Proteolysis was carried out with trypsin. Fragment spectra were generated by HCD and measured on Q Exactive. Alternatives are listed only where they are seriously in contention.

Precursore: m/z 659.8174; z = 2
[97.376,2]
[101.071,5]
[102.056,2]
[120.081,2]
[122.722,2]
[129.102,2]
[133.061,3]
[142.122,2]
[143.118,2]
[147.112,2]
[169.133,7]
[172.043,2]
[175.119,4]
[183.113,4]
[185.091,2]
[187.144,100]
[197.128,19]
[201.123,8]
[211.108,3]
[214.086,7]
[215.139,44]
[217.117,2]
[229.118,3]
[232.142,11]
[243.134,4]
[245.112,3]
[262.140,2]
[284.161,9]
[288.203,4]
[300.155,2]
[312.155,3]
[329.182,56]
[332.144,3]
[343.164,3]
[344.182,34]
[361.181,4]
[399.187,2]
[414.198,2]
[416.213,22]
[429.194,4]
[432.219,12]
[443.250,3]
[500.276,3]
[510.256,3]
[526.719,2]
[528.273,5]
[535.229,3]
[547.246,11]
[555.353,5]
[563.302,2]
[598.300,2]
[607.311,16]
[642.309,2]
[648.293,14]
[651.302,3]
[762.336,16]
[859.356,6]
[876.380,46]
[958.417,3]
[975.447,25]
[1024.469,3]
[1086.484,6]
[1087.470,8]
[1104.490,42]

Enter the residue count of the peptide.
Number of residues: 12.

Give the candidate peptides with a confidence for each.
  TIEVNNTDAEGR (confidence 99%)

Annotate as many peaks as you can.
| m/z | ion |
|---|---|
| 175.119 | y1 +R |
| 232.142 | y2 +G |
| 361.181 | y3 +E |
| 432.219 | y4 +A |
| 547.246 | y5 +D |
| 648.293 | y6 +T |
| 762.336 | y7 +N |
| 876.380 | y8 +N |
| 975.447 | y9 +V |
| 1104.490 | y10 +E |
| 215.139 | b2 +TI |
| 344.182 | b3 +E |
| 443.250 | b4 +V |
| 859.356 | y8-17 |
| 1086.484 | y10-18 |
| 197.128 | b2-18 |
| 187.144 | a2 |
| 651.302 | precursor-17(2+) |
| 201.123 | internal-EV-28 |
| 211.108 | internal-EV-18 |
| 229.118 | internal-EV |
| 243.134 | internal-IE |
| 343.164 | internal-EVN |
| 102.056 | immonium E |

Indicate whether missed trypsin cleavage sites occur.
Missed sites: 0.

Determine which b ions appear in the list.
b2, b3 and b4.